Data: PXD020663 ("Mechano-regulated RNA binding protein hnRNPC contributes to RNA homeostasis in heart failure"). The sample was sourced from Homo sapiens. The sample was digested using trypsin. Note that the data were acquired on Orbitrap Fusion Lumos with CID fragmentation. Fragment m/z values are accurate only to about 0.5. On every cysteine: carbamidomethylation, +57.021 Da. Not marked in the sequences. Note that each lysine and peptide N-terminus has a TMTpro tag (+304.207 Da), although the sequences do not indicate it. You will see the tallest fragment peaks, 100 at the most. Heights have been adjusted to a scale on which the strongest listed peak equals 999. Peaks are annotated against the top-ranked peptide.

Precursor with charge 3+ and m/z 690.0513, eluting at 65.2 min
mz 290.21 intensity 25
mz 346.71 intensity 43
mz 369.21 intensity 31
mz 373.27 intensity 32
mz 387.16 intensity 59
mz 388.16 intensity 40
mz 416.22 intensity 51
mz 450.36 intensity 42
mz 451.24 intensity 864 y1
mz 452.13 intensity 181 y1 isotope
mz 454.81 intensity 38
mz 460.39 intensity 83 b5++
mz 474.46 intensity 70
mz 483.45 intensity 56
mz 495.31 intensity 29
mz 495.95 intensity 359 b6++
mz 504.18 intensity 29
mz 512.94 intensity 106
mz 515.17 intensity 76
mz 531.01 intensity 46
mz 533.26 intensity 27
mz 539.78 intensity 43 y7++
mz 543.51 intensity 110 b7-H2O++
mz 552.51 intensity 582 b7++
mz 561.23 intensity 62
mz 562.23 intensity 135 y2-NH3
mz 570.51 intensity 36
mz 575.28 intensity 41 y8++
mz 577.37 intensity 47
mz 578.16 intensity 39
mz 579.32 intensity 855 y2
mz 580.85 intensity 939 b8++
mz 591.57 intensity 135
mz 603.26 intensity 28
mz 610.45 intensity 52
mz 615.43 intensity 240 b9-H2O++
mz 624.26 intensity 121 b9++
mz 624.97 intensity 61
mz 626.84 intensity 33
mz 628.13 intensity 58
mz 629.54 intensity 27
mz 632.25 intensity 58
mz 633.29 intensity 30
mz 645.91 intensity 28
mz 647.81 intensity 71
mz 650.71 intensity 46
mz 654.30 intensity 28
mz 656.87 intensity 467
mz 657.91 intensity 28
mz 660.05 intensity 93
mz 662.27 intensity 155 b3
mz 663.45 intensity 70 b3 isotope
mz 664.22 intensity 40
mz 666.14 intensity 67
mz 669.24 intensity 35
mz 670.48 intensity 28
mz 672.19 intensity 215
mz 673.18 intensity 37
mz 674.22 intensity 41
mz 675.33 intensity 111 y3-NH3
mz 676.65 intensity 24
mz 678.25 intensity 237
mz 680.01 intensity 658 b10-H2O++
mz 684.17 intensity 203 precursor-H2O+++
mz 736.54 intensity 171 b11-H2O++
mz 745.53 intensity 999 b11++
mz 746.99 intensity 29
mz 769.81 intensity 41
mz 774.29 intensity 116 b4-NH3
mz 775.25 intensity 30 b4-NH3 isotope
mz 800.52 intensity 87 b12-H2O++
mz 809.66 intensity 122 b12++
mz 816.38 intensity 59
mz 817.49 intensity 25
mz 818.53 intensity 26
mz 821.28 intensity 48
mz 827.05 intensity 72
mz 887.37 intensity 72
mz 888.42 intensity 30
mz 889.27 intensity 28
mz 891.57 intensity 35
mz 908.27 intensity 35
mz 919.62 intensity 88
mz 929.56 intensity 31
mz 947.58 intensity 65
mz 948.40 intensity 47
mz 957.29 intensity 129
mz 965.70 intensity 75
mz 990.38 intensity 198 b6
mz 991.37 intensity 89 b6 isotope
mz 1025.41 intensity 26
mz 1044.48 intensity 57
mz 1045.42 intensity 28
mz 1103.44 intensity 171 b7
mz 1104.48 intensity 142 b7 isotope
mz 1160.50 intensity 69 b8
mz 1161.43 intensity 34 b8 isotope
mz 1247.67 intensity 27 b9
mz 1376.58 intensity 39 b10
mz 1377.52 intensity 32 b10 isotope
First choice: IEDEQALGSQ[Deamidated]LQK, probability 99%
PTMs: deamidation on Q10 | Molecular formula: C77[13C]14H152N18[15N]4O31 | Calculated monoisotopic mass: 2067.1345 Da | Error: -1.2 ppm | Share of listed intensity explained: 67% | Bond coverage: 9 of 12 | Protein match: Myosin-7 (MYH7, P12883) | Measured neutral mass: 2067.132 Da | Order not shown by the fragments: I1-D3, E4-Q5